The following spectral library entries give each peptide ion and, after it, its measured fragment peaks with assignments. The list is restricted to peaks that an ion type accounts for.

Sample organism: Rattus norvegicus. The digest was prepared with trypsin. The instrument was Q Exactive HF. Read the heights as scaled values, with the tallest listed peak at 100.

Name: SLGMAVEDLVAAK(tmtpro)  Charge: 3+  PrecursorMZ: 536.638
115.087 13 internal AA-CO
143.082 6 internal AA
143.118 10 internal LG-CO
171.113 9 internal LG
173.128 64 a2
189.069 4 internal GM
201.123 18 b2
227.066 3 internal ED-H2O
229.118 4 internal VE
245.077 6 internal ED
258.145 21 b3
260.106 11 internal GMA
302.154 3 internal LGM
305.214 6 cleaved tag
344.145 9 internal VED
371.175 4 b4-H2O
389.185 3 b4
415.182 7 internal AVED
442.211 11 b5-H2O
451.320 91 y1
460.222 11 b5
522.357 92 y2
541.281 6 b6-H2O
559.291 8 b6
593.394 100 y3
692.463 19 y4
803.360 7 b8
Confidence: high

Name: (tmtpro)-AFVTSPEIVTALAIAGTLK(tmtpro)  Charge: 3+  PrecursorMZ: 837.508
120.081 19 Imm-F
227.102 18 internal PE
340.187 10 internal PEI
451.320 73 y1
564.404 23 y2
622.388 19 b3
665.451 17 y3
704.464 10 y4-H2O
722.474 60 y4
723.435 18 b4
775.500 10 y5-H2O
792.457 23 b5-H2O
793.511 34 y5
810.468 75 b5
906.594 16 y6
977.631 9 y7
1036.563 100 b7
1149.647 83 b8
1248.716 43 b9
1331.753 60 b10-H2O
1349.763 28 b10
1402.790 84 b11-H2O
Confidence: high

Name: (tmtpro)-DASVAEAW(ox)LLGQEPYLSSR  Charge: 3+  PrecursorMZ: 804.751
175.119 8 y1
201.087 17 internal AE
274.119 8 internal AW(ox)
349.183 9 y3
420.241 7 b1
560.300 10 b3-H2O
578.311 26 b3
649.384 8 a4
659.369 17 b4-H2O
677.379 60 b4
705.356 6 y6-NH3
722.383 65 y6
748.416 79 b5
851.426 20 y7
877.458 62 b6
948.496 52 b7
979.484 16 y8
1019.479 7 y9-NH3
1036.506 100 y9
1132.563 6 b8-H2O
1149.585 70 y10
1262.672 16 y11
1263.655 8 b9
1446.738 19 y12-H2O
1464.751 6 y12
Confidence: fairly high

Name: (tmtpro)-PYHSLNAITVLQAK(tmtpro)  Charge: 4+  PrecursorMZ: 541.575
110.071 18 Imm-H
136.076 11 Imm-Y
242.150 4 internal LQ
305.214 6 cleaved tag
451.320 44 y1
522.357 52 y2
565.331 11 b2
632.406 10 y3-H2O
633.389 18 y3-NH3
650.416 20 y3
763.500 6 y4
789.421 10 b4
884.495 7 b5-H2O
902.506 9 b5
999.521 6 b6-NH3
1016.548 29 b6
1059.590 12 a7
1070.565 14 b7-NH3
1087.585 94 b7
1172.677 10 a8
1200.670 35 b8
1283.707 100 b9-H2O
1301.718 33 b9
1382.775 20 b10-H2O
Confidence: high

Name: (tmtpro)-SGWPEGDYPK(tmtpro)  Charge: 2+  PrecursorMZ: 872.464
305.214 16 cleaved tag
392.247 20 b1
399.151 7 internal PEGD
449.268 24 b2
451.320 20 y1
548.372 77 y2
607.352 51 a3
635.347 62 b3
711.436 49 y3
826.462 6 y4
861.442 15 b5
883.483 18 y5
1033.491 60 b7
1109.580 78 y7
1168.559 9 a8
1196.554 27 b8
1295.658 6 y8
1352.682 8 y9
1743.917 100 parent
Confidence: high